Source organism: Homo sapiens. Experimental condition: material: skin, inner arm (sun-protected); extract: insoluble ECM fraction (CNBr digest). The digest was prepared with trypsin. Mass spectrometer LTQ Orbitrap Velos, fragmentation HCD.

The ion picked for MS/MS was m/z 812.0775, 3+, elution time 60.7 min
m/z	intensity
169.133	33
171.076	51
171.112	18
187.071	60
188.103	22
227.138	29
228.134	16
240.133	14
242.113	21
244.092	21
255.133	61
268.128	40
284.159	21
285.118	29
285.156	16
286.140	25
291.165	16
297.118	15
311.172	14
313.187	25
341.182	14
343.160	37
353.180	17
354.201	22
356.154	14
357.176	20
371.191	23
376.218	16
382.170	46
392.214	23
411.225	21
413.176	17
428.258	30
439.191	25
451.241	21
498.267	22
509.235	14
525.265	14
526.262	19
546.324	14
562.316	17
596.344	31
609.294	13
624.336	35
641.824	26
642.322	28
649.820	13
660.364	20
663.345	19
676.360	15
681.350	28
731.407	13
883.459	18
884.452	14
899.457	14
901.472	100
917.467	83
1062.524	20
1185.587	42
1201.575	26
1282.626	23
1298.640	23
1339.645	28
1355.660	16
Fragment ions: 376.218 is y4 | 546.324 is y6 +GL | 660.364 is y7 +N | 731.407 is y8 +A | 901.472 is y10 +P(ox)G | 451.241 is y10^2 | 1185.587 is y13 +P(ox)GN | 1298.640 is y14 +P(ox) | 649.820 is y14^2 | 1355.660 is y15 +G | 187.071 is b2 +GE | 286.140 is b3 +V | 343.160 is b4 +G | 883.459 is b10 | 884.452 is y10-NH3 | 268.128 is b3-H2O | 242.113 is SGP internal | 284.159 is GLP(ox) internal | 285.118 is P(ox)GN internal | 285.156 is NGL internal | 311.172 is GPVG internal | 341.182 is GLP(ox)G internal | 356.154 is NP(ox)GA internal | 371.191 is P(ox)GLS internal | 413.176 is P(ox)GANG internal | 525.265 is P(ox)GLSGP internal | 526.262 is P(ox)GANGL internal
Interpretation: GEVGLP(ox)GLSGPVGP(ox)P(ox)GNP(ox)GANGLTGAK
Confidence: 0.30
Not ruled out: GEVGLP(ox)GLSGP(ox)VGPP(ox)GNP(ox)GANGLTGAK (0.10); something unlisted (0.60)
Same sequence; the site is what is uncertain.
Measured neutral mass: 2433.211 Da